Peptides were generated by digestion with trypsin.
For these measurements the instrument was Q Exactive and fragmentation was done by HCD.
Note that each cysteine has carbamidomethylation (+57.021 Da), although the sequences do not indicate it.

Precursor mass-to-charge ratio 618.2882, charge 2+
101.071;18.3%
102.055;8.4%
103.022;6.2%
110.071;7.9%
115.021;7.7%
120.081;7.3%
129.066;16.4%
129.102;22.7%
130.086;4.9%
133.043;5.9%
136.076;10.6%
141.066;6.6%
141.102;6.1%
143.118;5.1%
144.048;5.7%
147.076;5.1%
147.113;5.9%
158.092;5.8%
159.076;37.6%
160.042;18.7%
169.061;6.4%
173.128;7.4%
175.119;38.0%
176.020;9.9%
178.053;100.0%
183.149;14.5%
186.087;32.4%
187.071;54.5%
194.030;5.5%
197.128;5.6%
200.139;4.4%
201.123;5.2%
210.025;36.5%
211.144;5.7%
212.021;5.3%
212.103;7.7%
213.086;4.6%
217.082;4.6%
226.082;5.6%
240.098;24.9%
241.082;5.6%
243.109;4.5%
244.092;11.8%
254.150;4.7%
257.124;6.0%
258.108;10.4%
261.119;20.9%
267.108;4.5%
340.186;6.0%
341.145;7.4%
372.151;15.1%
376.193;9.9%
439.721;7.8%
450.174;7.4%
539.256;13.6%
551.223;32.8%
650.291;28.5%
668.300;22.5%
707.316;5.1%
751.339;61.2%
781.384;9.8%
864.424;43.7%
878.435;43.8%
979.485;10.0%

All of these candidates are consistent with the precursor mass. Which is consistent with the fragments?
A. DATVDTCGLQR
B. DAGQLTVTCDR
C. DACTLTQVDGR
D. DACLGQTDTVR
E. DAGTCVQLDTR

Candidate B, DAGQLTVTCDR.

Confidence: 99%
Fragment assignments: 101.071 -> Imm-Q | 133.043 -> Imm-C(cam) | 158.092 -> y(1)-NH3 | 159.076 -> a(2) | 169.061 -> b(2)-H2O | 175.119 -> y(1) | 187.071 -> b(2) | 226.082 -> b(3)-H2O | 244.092 -> b(3) | 257.124 -> internal-AGQ | 372.151 -> b(4) | 450.174 -> y(3) | 551.223 -> y(4) | 650.291 -> y(5) | 751.339 -> y(6) | 864.424 -> y(7)